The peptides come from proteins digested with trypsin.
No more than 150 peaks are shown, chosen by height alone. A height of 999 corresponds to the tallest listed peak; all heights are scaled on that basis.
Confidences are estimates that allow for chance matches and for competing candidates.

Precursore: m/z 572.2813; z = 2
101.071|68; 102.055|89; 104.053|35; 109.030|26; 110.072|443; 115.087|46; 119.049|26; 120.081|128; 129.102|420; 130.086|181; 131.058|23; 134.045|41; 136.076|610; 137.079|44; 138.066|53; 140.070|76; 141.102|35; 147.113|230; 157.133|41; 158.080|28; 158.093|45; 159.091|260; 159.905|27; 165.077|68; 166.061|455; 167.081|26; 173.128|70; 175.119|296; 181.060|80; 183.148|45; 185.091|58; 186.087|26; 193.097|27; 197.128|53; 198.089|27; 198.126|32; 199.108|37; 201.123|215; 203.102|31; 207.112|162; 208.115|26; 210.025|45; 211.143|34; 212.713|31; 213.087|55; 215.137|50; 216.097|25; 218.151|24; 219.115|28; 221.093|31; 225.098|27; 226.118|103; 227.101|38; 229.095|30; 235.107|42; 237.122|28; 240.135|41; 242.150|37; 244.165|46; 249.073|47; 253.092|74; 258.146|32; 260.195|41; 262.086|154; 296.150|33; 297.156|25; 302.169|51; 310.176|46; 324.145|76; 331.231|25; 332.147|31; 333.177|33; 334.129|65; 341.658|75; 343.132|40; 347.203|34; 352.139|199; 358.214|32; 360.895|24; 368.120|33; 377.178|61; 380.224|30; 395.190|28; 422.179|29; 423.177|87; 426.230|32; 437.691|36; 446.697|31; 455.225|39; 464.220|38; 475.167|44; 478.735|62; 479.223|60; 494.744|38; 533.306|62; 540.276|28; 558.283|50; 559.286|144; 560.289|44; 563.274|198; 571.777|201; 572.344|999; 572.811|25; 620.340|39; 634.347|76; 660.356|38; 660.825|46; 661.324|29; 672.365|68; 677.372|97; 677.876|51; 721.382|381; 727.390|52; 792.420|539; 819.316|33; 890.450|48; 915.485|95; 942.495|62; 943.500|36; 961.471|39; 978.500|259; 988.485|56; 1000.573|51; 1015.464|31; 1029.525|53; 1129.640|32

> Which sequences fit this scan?
- (fo)-HWASTGTSLR	0.90

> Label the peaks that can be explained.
[(110.072, "imm H"), (138.066, "a1"), (158.093, "y1-NH3"), (159.091, "imm W"), (166.061, "b1"), (175.119, "y1"), (302.169, "int TSL"), (324.145, "a2"), (334.129, "b2-H2O"), (352.139, "b2"), (423.177, "b3"), (533.306, "y5"), (563.274, "precursor-H2O++"), (634.347, "y6"), (721.382, "y7"), (792.420, "y8"), (961.471, "y9-NH3"), (978.500, "y9")]

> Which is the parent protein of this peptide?
Hereditary hemochromatosis protein homolog (Hfe, P70387), residues 227 to 236 (shared; other genes: 1).